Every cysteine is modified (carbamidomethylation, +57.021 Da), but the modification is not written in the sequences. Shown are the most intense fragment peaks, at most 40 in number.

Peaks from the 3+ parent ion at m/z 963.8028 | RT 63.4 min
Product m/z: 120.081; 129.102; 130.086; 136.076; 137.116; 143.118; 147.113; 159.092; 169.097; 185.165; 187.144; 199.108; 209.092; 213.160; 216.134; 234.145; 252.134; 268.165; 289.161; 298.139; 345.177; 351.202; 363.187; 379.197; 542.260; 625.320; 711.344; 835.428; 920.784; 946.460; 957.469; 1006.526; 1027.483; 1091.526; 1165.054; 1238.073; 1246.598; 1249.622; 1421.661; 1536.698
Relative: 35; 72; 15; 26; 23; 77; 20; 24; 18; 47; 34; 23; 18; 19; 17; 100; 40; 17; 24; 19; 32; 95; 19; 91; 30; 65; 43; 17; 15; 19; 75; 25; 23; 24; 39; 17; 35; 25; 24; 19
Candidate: EPAVYFKEQFLDGDGWTSRWIESK via the M+1 peak
Probability: 90%
Modified residues: none
Chemical formula: C134H190N32O40
Matched intensity: 73%
Cleavages seen: 12 of 23
Taxon: Homo sapiens
Neutral mass: 2888.387 Da (M+1 peak)
Peaks accounted for: y2 234.145, b4-H2O 379.197, prec-H2O^3 957.469, y1-H2O 129.102, y10^2 625.320, y12^2 711.344, y19^2 1165.054, y20^2 1246.598, Imm-F 120.081, y3-H2O 345.177, b5-H2O 542.260, Imm-Y 136.076, y8 1006.526, y10 1249.622, y18^2 1091.526, Imm-W 159.092, y12 1421.661, y17^2 1027.483, a2 199.108, y1 147.113, b8-H2O 946.460, b3 298.139, y13 1536.698, y3 363.187, b2-H2O 209.092, internal PA 169.097, y2-H2O 216.134, internal PAV 268.165, y20-NH3^2 1238.073, b7 835.428, y1-NH3 130.086

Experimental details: Sampled organism(s): Homo sapiens. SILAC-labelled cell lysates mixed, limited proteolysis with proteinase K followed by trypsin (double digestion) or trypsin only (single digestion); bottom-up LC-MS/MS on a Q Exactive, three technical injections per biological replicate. The sample: strain: MCF-7; material: cell lysate; method: SILAC, Q Exactive; silac pair: MCF-7 vs MCF-7 control. Fragmentation was carried out by HCD.